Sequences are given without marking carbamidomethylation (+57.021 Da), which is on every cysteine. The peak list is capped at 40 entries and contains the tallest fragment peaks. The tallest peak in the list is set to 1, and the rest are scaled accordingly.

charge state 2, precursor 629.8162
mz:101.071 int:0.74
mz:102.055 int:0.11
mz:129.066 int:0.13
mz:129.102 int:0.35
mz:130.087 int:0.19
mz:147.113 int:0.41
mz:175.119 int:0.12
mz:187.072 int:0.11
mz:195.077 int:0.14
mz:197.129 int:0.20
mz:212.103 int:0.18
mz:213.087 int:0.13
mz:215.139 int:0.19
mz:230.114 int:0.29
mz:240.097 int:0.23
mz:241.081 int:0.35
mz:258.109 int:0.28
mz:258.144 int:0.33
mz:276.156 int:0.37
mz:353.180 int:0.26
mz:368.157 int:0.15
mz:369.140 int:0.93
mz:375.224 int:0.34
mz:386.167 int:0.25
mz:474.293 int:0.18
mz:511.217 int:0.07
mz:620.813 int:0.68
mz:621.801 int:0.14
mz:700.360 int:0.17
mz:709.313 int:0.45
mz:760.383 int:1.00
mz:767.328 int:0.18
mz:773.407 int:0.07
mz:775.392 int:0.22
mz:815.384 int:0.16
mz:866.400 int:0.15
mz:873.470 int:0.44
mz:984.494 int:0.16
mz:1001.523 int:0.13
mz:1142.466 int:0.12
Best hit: QEQLGNDVVEK (prob. 99%)
Calculated monoisotopic mass: 1257.6201 Da
Precursor mass error: -1.8 ppm
Source protein: Phosphomannomutase 2 (PMM2, O15305)
Protein's organism: Homo sapiens
Neutral mass: 1257.618 Da
Order not shown by the fragments: Q1-E2, G5-D7
Identified fragments:
mz:101.071 int:0.74 "a1"
mz:102.055 int:0.11 "Imm-E"
mz:129.066 int:0.13 "?"
mz:129.102 int:0.35 "y1-H2O"
mz:130.087 int:0.19 "y1-NH3"
mz:147.113 int:0.41 "y1"
mz:175.119 int:0.12 "?"
mz:187.072 int:0.11 "?"
mz:195.077 int:0.14 "?"
mz:197.129 int:0.20 "?"
mz:212.103 int:0.18 "?"
mz:213.087 int:0.13 "?"
mz:215.139 int:0.19 "?"
mz:230.114 int:0.29 "a2"
mz:240.097 int:0.23 "b2-H2O"
mz:241.081 int:0.35 "b2-NH3"
mz:258.109 int:0.28 "b2"
mz:258.144 int:0.33 "y2-H2O"
mz:276.156 int:0.37 "y2"
mz:353.180 int:0.26 "?"
mz:368.157 int:0.15 "b3-H2O"
mz:369.140 int:0.93 "b3-NH3"
mz:375.224 int:0.34 "y3"
mz:386.167 int:0.25 "b3"
mz:474.293 int:0.18 "y4"
mz:511.217 int:0.07 "?"
mz:620.813 int:0.68 "precursor-H2O++"
mz:621.801 int:0.14 "?"
mz:700.360 int:0.17 "?"
mz:709.313 int:0.45 "?"
mz:760.383 int:1.00 "y7"
mz:767.328 int:0.18 "b7-H2O"
mz:773.407 int:0.07 "?"
mz:775.392 int:0.22 "?"
mz:815.384 int:0.16 "?"
mz:866.400 int:0.15 "b8-H2O"
mz:873.470 int:0.44 "y8"
mz:984.494 int:0.16 "y9-NH3"
mz:1001.523 int:0.13 "y9"
mz:1142.466 int:0.12 "?"

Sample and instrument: Taxon: Homo sapiens. Sample details: run type: fraction series; strain: Hep3B; material: cells; health: hepatocellular carcinoma; method: Q Exactive, data-dependent LC-MS/MS; fraction: fraction 13. Ions fragmented via HCD.